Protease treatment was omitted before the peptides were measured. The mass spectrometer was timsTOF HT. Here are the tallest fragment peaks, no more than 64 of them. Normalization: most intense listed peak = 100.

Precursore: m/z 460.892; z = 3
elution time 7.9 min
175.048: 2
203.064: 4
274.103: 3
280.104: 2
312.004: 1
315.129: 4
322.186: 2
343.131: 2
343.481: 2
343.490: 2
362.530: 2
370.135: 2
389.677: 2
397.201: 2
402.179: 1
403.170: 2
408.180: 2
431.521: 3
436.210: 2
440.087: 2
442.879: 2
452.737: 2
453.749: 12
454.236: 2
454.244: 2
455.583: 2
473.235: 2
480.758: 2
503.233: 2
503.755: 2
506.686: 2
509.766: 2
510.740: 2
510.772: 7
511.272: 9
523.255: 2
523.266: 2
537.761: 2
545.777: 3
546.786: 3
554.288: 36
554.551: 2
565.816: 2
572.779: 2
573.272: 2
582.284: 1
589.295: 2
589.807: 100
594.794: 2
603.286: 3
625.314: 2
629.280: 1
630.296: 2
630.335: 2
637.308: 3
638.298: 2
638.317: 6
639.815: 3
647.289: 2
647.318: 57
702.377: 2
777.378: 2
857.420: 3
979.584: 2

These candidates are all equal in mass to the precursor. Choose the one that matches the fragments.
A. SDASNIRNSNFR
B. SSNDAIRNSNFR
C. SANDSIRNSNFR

Answer: A

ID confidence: 99%
Annotated peaks: 203.064 -> b2; 274.103 -> b3; 322.186 -> y2; 343.131 -> b4-H2O; 397.201 -> y6++; 453.749 -> y7++; 510.772 -> y8++; 511.272 -> y8++ isotope; 523.266 -> y4; 545.777 -> y9-NH3++; 554.288 -> y9++; 589.807 -> y10++; 637.308 -> y5; 638.317 -> y11-H2O++; 647.318 -> y11++